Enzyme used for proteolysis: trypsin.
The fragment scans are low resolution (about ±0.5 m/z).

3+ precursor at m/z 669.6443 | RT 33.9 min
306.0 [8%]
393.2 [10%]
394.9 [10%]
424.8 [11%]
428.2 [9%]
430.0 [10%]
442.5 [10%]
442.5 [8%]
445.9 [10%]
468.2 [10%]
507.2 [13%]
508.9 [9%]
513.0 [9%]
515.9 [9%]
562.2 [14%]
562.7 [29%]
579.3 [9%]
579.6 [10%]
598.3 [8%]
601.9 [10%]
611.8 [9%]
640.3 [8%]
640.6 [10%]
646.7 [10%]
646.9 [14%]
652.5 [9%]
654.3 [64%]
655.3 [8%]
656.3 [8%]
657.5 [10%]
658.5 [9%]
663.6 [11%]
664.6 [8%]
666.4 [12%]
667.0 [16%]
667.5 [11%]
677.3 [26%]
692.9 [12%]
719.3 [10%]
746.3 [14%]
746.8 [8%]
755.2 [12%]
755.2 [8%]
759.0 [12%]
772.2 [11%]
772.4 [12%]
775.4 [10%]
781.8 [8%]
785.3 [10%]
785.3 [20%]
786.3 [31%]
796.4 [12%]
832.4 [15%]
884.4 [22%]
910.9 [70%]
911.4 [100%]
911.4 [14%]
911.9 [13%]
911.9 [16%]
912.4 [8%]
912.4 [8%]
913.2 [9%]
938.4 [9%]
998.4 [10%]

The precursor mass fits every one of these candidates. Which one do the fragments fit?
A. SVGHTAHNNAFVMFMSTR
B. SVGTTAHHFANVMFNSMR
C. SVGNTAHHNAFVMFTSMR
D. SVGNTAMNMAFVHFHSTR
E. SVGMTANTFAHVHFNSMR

B, sequence SVGTTAHHFANVMFNSMR. Ion matches (b and y): 3 for A, 17 for B, 6 for C, 6 for D and 7 for E.

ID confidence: 99%
Assignments: 393.2 y3+ | 428.2 b5-H2O+ | 507.2 y4+ | 611.8 b12++ or b17+++ | 654.3 y5+ or b7+ | 677.3 y11++ or b13++ | 785.3 y6+ | 884.4 y7+ | 911.4 y16++ | 938.4 b9+ | 998.4 y8+